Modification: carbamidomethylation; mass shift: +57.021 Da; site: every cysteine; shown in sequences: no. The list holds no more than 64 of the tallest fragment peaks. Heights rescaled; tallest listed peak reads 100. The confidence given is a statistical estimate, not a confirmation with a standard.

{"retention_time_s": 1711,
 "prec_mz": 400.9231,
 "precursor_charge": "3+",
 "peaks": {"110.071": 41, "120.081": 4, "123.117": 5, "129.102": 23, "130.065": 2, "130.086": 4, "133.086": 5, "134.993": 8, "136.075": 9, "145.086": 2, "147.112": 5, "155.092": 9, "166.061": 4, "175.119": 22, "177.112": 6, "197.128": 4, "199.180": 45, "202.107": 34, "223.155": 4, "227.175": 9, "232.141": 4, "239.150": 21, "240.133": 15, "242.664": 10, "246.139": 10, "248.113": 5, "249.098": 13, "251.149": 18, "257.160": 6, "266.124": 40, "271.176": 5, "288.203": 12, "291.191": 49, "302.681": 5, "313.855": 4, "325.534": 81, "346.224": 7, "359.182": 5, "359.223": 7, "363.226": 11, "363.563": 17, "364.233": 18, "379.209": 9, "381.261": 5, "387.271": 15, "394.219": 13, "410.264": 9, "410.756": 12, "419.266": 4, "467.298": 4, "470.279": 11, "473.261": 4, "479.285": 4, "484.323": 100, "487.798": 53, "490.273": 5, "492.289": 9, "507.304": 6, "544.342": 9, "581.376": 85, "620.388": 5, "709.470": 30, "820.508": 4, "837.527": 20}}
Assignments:
| m/z | ion |
|---|---|
| 484.323 | y4 |
| 581.376 | y5 |
| 325.534 | y8^3+ |
| 487.798 | y8^2+ |
| 291.191 | y5^2+ |
| 199.180 | a2 |
| 110.071 | immonium H |
| 266.124 | HQ internal |
| 709.470 | y6 |
| 175.119 | y1 |
| 837.527 | y7 |
| 251.149 | LH internal |
| 364.233 | b3 |
| 387.271 | y3 |
| 394.219 | HQK internal |
| 410.756 | y7-NH3^2+ |
| 288.203 | y2 |
| 363.226 | y9^3+ |
| 242.664 | y4^2+ |
| 544.342 | y9^2+ |
| 379.209 | LHQ internal |
| 227.175 | b2 |
| 492.289 | b4 |
| 346.224 | b3-H2O |
| 359.223 | b6^2+ |
| 507.304 | LHQK internal |
| 257.160 | QK internal |
| 620.388 | b5 |
| 271.176 | y2-NH3 |
| 820.508 | y7-NH3 |
| 479.285 | y8-NH3^2+ |
| 419.266 | y7^2+ |
| 223.155 | LH-CO internal |
| 467.298 | y4-NH3 |
| 197.128 | PV internal |
Ranked matches:
#1 LLHQKPPVLR, probability 0.99
Modified residues: none; Elemental formula: C56H97N17O12; Error: -2.3 ppm; Backbone bonds with an ion: 9 of 9; Protein: A disintegrin and metalloproteinase with thrombospondin motifs 18 (ADAMTS18, Q8TE60); Position in protein: 1161-1170; Neutral mass: 1199.747 Da; Residues the ladder does not order: none

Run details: Organism: Homo sapiens. Fragmentation used: HCD.